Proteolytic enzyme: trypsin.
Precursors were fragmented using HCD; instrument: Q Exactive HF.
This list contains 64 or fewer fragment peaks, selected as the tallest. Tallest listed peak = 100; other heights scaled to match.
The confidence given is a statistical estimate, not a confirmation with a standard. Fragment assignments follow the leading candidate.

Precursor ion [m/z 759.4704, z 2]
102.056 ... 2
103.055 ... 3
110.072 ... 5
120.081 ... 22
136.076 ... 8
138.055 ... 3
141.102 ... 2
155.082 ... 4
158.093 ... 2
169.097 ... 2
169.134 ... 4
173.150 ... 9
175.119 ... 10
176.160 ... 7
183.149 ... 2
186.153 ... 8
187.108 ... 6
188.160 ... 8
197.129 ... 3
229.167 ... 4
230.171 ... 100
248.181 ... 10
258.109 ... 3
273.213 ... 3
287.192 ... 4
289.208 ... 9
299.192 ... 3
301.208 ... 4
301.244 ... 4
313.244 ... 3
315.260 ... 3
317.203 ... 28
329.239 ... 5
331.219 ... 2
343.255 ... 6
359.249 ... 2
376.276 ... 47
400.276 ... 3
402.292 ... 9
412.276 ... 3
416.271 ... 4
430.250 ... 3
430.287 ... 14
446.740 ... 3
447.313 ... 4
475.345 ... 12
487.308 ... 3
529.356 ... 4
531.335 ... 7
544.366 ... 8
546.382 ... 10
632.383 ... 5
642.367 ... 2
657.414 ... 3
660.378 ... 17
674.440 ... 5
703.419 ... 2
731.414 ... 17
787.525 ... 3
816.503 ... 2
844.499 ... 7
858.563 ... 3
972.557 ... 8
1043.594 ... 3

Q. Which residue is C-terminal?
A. Lysine, symbol K.

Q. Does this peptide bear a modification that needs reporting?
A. Yes, specifically a TMT 6/10/11-plex tag on the N-terminus and a TMT 6/10/11-plex tag on K10.

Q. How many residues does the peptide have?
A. 10 amino acid residues.

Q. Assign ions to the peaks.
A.
ion	m/z
intact tag	230.171
y1	376.276
b1	317.203
b5	731.414
b4	660.378
b2	430.287
y2	475.345
y3	546.382
a1	289.208
a2	402.292
b7	972.557
b3	531.335
b6	844.499
y4	674.440
a4	632.383
y3-17	529.356
y4-17	657.414
b8	1043.594
y6	858.563
y5	787.525
b2-18	412.276
b4-18	642.367
y1-17	359.249
a5	703.419
a6	816.503
imm E	102.056

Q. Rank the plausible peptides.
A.
* (tmt)-SITEAIQAVK(tmt) (confidence 99%)

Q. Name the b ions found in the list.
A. b1, b2, b3, b4, b5, b6, b7 and b8.

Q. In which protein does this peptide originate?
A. phosphopyruvate hydratase (EMIHUDRAFT_465926, R1D5G4), residues 389 to 398.

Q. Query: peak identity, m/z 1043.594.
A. It is b8 at m/z 1043.594: the first 8 residues (SITEAIQA), charge 1+.

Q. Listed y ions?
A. y1, y2, y3, y4, y5 and y6.